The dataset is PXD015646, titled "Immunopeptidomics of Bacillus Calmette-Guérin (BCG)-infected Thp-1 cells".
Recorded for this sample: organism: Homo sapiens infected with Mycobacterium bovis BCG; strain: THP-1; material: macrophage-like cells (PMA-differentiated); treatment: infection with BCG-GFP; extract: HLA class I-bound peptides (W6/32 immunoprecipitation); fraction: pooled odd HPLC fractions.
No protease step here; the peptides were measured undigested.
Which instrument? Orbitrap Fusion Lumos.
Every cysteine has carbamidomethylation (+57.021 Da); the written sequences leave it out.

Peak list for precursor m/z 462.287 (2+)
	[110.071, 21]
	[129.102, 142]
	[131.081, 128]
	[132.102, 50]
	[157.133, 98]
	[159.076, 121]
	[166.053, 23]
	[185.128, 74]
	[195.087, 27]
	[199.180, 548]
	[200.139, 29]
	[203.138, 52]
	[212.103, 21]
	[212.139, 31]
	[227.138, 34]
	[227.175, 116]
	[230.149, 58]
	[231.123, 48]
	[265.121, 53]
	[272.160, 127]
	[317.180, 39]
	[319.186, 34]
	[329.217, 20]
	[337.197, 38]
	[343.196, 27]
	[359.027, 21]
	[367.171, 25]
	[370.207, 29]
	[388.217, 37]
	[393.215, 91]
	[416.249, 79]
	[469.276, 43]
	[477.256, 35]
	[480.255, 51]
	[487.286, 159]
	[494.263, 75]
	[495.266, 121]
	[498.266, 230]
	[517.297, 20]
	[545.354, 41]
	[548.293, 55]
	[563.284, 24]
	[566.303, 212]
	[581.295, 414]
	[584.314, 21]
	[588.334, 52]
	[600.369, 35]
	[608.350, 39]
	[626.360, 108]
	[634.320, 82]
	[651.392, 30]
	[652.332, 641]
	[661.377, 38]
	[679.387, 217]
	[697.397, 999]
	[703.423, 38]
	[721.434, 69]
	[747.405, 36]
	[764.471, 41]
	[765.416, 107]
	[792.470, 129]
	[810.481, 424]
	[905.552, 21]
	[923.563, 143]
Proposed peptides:
1. LIAKHGTAL (prob. 0.99)
Modified residues: none
Theoretical neutral mass: 922.5600 Da
Share of listed intensity explained: 54%
From protein: Oxysterol-binding protein 1 (OSBP, P22059)
Precursor neutral mass: 922.559 Da
Order not fixed by the main ion series: H5-T7
Fragment assignments: 132.102 y1; 203.138 y2; 498.266 y5; 626.360 y6; 697.397 y7; 810.481 y8; 227.175 b2; 721.434 b7; 792.470 b8; 185.128 y2-18; 343.196 y4-18; 480.255 y5-18; 608.350 y6-18; 679.387 y7-18; 545.354 b5-18; 703.423 b7-18; 199.180 a2; 764.471 a8; 923.563 parent; 131.081 GT-28 internal; 159.076 GT internal; 195.087 HG internal; 200.139 AK internal; 337.197 AKH internal; 367.171 HGTA internal; 110.071 imm. H